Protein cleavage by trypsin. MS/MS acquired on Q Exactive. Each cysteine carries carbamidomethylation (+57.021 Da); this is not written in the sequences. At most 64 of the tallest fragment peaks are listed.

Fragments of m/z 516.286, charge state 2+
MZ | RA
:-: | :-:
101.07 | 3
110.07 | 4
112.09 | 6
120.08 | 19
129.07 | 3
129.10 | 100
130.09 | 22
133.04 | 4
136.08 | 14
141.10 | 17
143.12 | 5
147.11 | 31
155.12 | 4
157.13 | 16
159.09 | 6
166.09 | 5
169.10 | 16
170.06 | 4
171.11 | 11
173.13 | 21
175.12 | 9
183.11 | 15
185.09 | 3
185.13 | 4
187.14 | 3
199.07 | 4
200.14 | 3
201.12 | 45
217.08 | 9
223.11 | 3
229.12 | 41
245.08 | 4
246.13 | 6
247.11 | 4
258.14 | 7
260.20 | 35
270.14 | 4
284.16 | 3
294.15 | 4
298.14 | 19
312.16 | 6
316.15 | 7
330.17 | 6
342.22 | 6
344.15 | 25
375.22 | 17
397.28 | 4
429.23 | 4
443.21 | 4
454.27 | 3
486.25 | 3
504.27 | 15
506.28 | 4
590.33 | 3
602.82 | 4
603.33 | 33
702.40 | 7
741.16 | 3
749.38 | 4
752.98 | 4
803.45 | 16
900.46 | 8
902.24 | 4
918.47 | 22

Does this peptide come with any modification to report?
Negative.

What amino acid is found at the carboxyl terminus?
Residue: lysine (K).

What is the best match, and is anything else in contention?
IDTVVEDLK (high, 99%)

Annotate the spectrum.
147.11 y1, 260.20 y2, 375.22 y3, 504.27 y4, 603.33 y5, 702.40 y6, 803.45 y7, 918.47 y8, 229.12 b2, 330.17 b3, 429.23 b4, 129.10 y1-H2O, 130.09 y1-NH3, 486.25 y4-H2O, 900.46 y8-H2O, 312.16 b3-H2O, 201.12 a2, 199.07 internal DT-H2O, 217.08 internal DT, 245.08 internal ED, 298.14 internal DTV-H2O, 316.15 internal DTV, 344.15 internal VED

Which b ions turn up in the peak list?
b2, b3 and b4.